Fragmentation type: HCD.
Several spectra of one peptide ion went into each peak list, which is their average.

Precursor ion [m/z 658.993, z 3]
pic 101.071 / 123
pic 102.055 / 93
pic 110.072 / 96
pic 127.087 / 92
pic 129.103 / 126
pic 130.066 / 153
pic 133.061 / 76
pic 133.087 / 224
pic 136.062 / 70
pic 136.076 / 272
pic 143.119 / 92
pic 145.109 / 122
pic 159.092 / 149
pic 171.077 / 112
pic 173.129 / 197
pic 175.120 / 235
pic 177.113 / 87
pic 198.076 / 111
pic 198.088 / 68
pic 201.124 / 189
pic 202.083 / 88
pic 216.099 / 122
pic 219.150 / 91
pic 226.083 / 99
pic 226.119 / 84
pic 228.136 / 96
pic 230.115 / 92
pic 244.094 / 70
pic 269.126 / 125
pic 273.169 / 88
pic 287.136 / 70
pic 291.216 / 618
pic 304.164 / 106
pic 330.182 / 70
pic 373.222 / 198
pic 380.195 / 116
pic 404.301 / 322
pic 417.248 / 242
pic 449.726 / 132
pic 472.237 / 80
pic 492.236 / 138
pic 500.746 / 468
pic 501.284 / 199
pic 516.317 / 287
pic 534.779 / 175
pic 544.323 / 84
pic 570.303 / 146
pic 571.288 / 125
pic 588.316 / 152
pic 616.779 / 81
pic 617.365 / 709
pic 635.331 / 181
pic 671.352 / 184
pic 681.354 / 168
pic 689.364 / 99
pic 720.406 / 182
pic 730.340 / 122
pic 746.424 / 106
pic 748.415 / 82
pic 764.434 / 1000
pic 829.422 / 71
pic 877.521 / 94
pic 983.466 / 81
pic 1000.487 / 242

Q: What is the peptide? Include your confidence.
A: {"[iTRAQ4plex]-LDQSTAS[Phospho]NGLFTVIER": "95%"}

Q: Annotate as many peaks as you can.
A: 101.071 (Imm-Q) | 102.055 (Imm-E) | 145.109 (tag ion) | 175.120 (y1) | 287.136 (y2-NH3) | 304.164 (y2) | 373.222 (b2) | 417.248 (y3) | 492.236 (y13+++) | 501.284 (b3) | 516.317 (y4) | 570.303 (b4-H2O) | 571.288 (b4-NH3) | 588.316 (b4) | 617.365 (y5) | 671.352 (b5-H2O) | 689.364 (b5) | 746.424 (y6-H2O) | 764.434 (y6) | 829.422 (b7-H3PO4) | 877.521 (y7) | 1000.487 (b9-H3PO4)